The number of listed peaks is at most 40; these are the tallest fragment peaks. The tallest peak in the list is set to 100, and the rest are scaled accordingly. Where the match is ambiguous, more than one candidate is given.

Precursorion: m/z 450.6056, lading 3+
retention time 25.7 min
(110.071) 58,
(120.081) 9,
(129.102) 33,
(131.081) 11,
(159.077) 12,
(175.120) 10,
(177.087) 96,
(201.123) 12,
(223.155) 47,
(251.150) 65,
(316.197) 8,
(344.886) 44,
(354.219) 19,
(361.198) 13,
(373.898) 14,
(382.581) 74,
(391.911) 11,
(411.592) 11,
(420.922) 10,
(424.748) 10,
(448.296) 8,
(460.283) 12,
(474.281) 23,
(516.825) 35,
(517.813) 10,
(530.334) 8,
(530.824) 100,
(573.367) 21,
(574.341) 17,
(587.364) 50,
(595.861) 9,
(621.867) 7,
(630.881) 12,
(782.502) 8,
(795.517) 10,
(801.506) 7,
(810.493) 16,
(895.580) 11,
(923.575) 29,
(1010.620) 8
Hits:
1) HLQGGAKRVIISA, 99%
Calculated mass: 1348.7939 Da
Source protein: Glyceraldehyde-3-phosphate dehydrogenase (GAPDH, P04406)
Position in protein: 111-123
Measured neutral mass: 1348.795 Da
Order not shown by the fragments: H1-L2, Q3-R8
Ions assigned:
(110.071) 58 = Imm-H,
(120.081) 9 = unknown,
(129.102) 33 = unknown,
(131.081) 11 = unknown,
(159.077) 12 = y2-H2O,
(175.120) 10 = unknown,
(177.087) 96 = y2,
(201.123) 12 = internal IS,
(223.155) 47 = a2,
(251.150) 65 = b2,
(316.197) 8 = unknown,
(344.886) 44 = unknown,
(354.219) 19 = unknown,
(361.198) 13 = b3-H2O,
(373.898) 14 = unknown,
(382.581) 74 = unknown,
(391.911) 11 = unknown,
(411.592) 11 = unknown,
(420.922) 10 = unknown,
(424.748) 10 = b8++,
(448.296) 8 = unknown,
(460.283) 12 = unknown,
(474.281) 23 = b9++,
(516.825) 35 = unknown,
(517.813) 10 = unknown,
(530.334) 8 = unknown,
(530.824) 100 = b10++,
(573.367) 21 = unknown,
(574.341) 17 = unknown,
(587.364) 50 = b11++,
(595.861) 9 = unknown,
(621.867) 7 = unknown,
(630.881) 12 = b12++,
(782.502) 8 = unknown,
(795.517) 10 = unknown,
(801.506) 7 = unknown,
(810.493) 16 = unknown,
(895.580) 11 = unknown,
(923.575) 29 = unknown,
(1010.620) 8 = unknown

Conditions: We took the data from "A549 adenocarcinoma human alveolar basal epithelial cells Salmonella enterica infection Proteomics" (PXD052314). Species in the dataset: Escherichia coli and Homo sapiens. Conditions of this sample: strain: A549; material: cells. Protease: none. Spectra were acquired by HCD fragmentation; the instrument was Orbitrap Exploris 480.